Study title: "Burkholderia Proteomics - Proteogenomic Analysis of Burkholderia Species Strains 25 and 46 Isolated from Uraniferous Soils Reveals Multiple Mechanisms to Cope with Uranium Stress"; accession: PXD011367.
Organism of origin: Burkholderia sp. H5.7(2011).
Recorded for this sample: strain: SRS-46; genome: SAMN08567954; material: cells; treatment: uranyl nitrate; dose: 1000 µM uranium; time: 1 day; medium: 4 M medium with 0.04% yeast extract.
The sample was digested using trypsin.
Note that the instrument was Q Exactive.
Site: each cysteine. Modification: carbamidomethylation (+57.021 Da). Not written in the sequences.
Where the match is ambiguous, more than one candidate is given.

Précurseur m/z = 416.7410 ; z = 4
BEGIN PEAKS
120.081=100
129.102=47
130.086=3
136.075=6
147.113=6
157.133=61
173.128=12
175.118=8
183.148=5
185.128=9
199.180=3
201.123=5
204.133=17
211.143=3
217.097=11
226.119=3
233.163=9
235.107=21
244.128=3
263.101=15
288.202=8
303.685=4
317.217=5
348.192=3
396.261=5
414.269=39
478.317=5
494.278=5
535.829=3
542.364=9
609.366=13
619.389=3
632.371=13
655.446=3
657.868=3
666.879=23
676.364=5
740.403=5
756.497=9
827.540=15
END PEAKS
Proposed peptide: ALFDFDKATLKPLGK
Chance of being right: 0.99
Modified residues: none
Monoisotopic mass: 1662.9345 Da
Precursor mass error: +0.2 ppm
Measured neutral mass: 1662.935 Da
Cleavage: one end was not made by the enzyme
Order not shown by the fragments: A1-L2
Annotated peaks:
120.081 → imm F
129.102 → y1-H2O
130.086 → y1-NH3
147.113 → y1
157.133 → a2
183.148 → PL-CO internal
185.128 → b2
204.133 → y2
211.143 → PL internal
235.107 → FD-CO internal
244.128 → DK internal
263.101 → FD internal
317.217 → y3
396.261 → y4-H2O
414.269 → y4
478.317 → y9^2
535.829 → y10^2
542.364 → y5
609.366 → y11^2
655.446 → y6
657.868 → y12-H2O^2
666.879 → y12^2
740.403 → y13^2
756.497 → y7
827.540 → y8